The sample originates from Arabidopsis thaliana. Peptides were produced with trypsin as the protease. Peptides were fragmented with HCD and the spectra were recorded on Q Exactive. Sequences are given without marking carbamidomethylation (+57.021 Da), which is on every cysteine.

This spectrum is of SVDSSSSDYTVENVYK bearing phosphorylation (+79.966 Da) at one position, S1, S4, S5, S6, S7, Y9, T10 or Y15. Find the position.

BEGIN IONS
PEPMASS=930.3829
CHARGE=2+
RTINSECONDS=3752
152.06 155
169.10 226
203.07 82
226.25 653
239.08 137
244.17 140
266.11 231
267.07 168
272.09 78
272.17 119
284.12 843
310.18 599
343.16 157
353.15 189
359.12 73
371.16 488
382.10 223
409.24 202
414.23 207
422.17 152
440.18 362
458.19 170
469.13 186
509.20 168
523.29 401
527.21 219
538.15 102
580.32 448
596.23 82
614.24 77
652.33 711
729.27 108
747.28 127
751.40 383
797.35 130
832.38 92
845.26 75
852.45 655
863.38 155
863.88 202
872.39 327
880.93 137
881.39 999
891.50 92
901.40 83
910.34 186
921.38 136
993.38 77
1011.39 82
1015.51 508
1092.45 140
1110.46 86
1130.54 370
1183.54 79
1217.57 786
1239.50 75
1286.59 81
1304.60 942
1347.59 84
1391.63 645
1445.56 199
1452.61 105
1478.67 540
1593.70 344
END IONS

b3 at 382.10, y13 at 1478.67 and y14 at 1593.70 can be matched with the modification on S1, but not with it on S4. y12 at 1391.63, y13 at 1478.67 and y14 at 1593.70 will fit S1 but will not fit S5. On the basis of y11 at 1304.60, y12 at 1391.63 and y13 at 1478.67, the site that fits is S1, not S6. With the modification at S1, the peptide reads S[Phospho]VDSSSSDYTVENVYK.

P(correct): 99%
Peak identities: 169.10 [b2-H3PO4], 203.07 [internal DS], 239.08 [a2], 267.07 [b2], 284.12 [b3-H3PO4], 310.18 [y2], 343.16 [internal VEN], 371.16 [b4-H3PO4], 382.10 [b3], 409.24 [y3], 458.19 [b5-H3PO4], 469.13 [b4], 523.29 [y4], 538.15 [b5-H2O], 652.33 [y5], 747.28 [b8-H3PO4], 751.40 [y6], 797.35 [y14²⁺], 845.26 [b8], 852.45 [y7], 881.39 [p-H3PO4²⁺], 910.34 [b9-H3PO4], 921.38 [p-H2O²⁺], 1011.39 [b10-H3PO4], 1015.51 [y8], 1110.46 [b11-H3PO4], 1130.54 [y9], 1217.57 [y10], 1239.50 [b12-H3PO4], 1286.59 [y11-H2O], 1304.60 [y11], 1391.63 [y12], 1452.61 [b14-H3PO4], 1478.67 [y13], 1593.70 [y14]